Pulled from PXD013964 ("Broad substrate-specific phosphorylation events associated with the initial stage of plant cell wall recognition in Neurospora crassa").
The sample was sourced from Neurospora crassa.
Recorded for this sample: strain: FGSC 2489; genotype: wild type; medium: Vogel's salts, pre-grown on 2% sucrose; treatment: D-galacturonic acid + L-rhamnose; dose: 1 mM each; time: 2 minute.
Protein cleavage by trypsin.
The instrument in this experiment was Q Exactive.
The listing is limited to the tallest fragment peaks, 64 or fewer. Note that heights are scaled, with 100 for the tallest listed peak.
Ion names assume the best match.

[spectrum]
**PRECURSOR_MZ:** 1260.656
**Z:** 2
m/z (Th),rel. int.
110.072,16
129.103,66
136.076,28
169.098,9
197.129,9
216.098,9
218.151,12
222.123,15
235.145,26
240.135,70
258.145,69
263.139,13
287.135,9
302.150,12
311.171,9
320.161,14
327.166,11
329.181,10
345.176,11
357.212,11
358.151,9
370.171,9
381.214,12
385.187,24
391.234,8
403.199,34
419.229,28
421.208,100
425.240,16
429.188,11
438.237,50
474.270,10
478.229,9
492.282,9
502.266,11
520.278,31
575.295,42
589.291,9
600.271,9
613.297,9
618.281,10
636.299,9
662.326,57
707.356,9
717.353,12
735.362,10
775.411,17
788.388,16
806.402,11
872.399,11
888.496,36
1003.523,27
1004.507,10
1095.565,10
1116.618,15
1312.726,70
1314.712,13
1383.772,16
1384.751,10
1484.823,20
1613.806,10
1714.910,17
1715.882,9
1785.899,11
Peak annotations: immonium H at 110.072, y1-H2O at 129.103, immonium Y at 136.076, internal-AP at 169.098, internal-PV at 197.129, internal-SGA at 216.098, y2 at 218.151, internal-YV-CO at 235.145, b2-H2O at 240.135, b2 at 258.145, internal-YV at 263.139, internal-SGAA at 287.135, internal-HGY at 358.151, y3 at 381.214, internal-KYV at 391.234, b3-H2O at 403.199, b3 at 421.208, internal-PVID at 425.240, internal-HGYA at 429.188, y4 at 438.237, a4 at 492.282, b4-H2O at 502.266, b4 at 520.278, y5 at 575.295, b5-H2O at 589.291, y6 at 662.326, b7-H2O at 717.353, b7 at 735.362, y7 at 775.411, b8-H2O at 788.388, b8 at 806.402, y8 at 888.496, y9 at 1003.523, y10 at 1116.618, y12 at 1312.726, y13 at 1383.772, y14 at 1484.823, y16 at 1714.910
Best match: EKYVSGAATETAPVIDLLSHGYAK [very strong, 99%]
Chemical formula: C113H178N28O37
Calculated monoisotopic mass: 2519.2908 Da
From protein: Large ribosomal subunit protein uL15 (rpl-28, P08978)
Location: 88-111
Measured neutral mass: 2519.297 Da